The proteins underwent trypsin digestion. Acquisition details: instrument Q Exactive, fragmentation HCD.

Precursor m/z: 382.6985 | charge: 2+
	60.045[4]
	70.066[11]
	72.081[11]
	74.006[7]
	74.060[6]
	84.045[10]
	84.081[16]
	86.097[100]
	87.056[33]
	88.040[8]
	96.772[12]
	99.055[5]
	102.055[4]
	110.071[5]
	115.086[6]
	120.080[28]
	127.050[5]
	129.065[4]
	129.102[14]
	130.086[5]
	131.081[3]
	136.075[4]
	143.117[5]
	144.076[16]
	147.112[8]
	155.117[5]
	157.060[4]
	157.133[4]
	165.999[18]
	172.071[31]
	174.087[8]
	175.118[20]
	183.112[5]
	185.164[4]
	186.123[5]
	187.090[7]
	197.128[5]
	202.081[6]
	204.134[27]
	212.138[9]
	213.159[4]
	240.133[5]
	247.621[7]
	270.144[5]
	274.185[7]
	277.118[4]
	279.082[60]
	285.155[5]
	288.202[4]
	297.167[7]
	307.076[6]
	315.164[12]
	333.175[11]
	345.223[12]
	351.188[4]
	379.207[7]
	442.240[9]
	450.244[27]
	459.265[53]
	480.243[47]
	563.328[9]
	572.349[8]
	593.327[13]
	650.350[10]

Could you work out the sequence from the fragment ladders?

The precursor ion at m/z 382.6985 carries charge 2+, so its neutral mass is 763.382 Da.

y series (read from the C-terminus; start 19.018, water plus a proton):
y1 147.112: +128.094 = K
y2 204.134: +57.022 = G
y3 333.175: +129.041 = E
y4 480.243: +147.068 = F
y5 593.327: +113.084 = L/I
y6 650.350: +57.023 = G
From the last y ion up to MH+: 114.04 = G with the terminal +57.02

Stepping through the b ions from the N-terminus, beginning from a proton (1.007):
b2 172.071: +171.064 = possibly G + N
b3 285.155: +113.084 = L/I

Matched peptide: (cam)-GGLFEGK. Calculated mass: 763.386 Da. Caveat: nothing in these steps tells L from I.

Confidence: very likely
Fragment matches: 84.045 = immonium E-H2O, 84.081 = immonium K-NH3, 86.097 = immonium L/I, 87.056 = a1, 102.055 = immonium E, 120.080 = immonium F, 129.102 = y1-H2O, 130.086 = y1-NH3, 144.076 = a2, 147.112 = y1, 172.071 = b2, 186.123 = y2-H2O, 204.134 = y2, 277.118 = int(FE), 285.155 = b3, 297.167 = y5^2, 315.164 = y3-H2O, 333.175 = y3, 480.243 = y4, 593.327 = y5, 650.350 = y6